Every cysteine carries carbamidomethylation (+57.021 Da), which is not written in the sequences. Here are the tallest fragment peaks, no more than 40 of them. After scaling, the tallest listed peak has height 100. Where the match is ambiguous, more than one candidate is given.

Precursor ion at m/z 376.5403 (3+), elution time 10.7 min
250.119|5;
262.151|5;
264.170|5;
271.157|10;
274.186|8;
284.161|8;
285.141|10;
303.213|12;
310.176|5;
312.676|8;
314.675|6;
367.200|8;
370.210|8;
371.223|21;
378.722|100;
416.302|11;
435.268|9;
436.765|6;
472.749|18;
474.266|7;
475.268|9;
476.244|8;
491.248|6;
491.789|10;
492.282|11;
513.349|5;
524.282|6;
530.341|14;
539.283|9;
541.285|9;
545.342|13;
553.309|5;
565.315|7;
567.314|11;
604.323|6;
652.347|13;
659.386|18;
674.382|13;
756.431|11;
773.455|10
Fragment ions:
303.21 y2
530.34 y4
659.39 y5
756.43 y6
378.72 y6^2
435.27 y7^2
491.25 b8^2
370.21 y6-17^2
Ranked matches:
#1 EELPEQVRK (0.99)
Share of listed intensity explained: 38% | Backbone bonds with an ion: 6 of 8 | Observed mass: 1126.599 Da

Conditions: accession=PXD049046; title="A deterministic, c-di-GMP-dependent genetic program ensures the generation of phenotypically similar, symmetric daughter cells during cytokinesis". Sample source (organism): Myxococcus xanthus. The study asks how the diguanylate cyclase DmxA is recruited to the cell division site in Myxococcus xanthus and how its cytokinesis-timed c-di-GMP burst yields phenotypically similar daughter cells. Proximity labelling with miniTurbo-tagged baits (DmxA, FtsK) versus an sfGFP-miniTurbo control was used in cephalexin-treated cells to find divisome partners. Experimental condition: material: cells; treatment: biotin 100 µM and cephalexin 35 µg/ml; time: 4 h; medium: 1% CTT liquid medium; extract: streptavidin enrichment of biotinylated proteins, on-bead tryptic digest. Digestion enzyme: trypsin. Acquired on Orbitrap Exploris 480 with HCD.